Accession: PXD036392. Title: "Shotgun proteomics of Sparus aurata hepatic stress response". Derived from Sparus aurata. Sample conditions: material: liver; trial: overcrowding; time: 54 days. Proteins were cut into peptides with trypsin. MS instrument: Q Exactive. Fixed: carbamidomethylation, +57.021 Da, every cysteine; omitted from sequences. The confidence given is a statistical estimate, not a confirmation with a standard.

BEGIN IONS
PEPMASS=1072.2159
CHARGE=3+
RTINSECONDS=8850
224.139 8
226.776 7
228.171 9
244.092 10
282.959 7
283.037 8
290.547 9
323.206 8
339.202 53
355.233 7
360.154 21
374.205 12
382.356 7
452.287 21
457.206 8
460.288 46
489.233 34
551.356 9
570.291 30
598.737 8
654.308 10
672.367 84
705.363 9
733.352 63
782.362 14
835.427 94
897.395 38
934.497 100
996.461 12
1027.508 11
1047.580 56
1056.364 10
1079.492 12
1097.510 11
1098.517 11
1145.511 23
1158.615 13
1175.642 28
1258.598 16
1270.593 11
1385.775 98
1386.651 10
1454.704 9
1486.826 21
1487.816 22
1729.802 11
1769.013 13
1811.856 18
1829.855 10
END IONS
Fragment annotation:
934.497 → y8+
1385.775 → y12+
835.427 → y7+
672.367 → y6+
733.352 → b6+
1047.580 → y9+
339.202 → PLQ internal
460.288 → y4+
570.291 → b5+
1175.642 → y10+
1145.511 → b10+
452.287 → PLQI internal
1486.826 → y13+
360.154 → b3+
1811.856 → b16-H2O+
1258.598 → b11+
1158.615 → y10-NH3+
374.205 → PLY internal
244.092 → QD internal
1386.651 → b12+
1829.855 → b16+
654.308 → PGEEIQ internal
705.363 → a6+
551.356 → PLQIV internal
457.206 → b4+
355.233 → LQI internal
Matches:
* DPFPLYPGEEIQQDVTPLQIVYPDTALR (prob. 99%)
Modifications: none; Mass error: +0.8 ppm; Matched intensity: 75%; Source protein: Major vault protein (MVP, A0A671WGR6); Precursor neutral mass: 3213.626 Da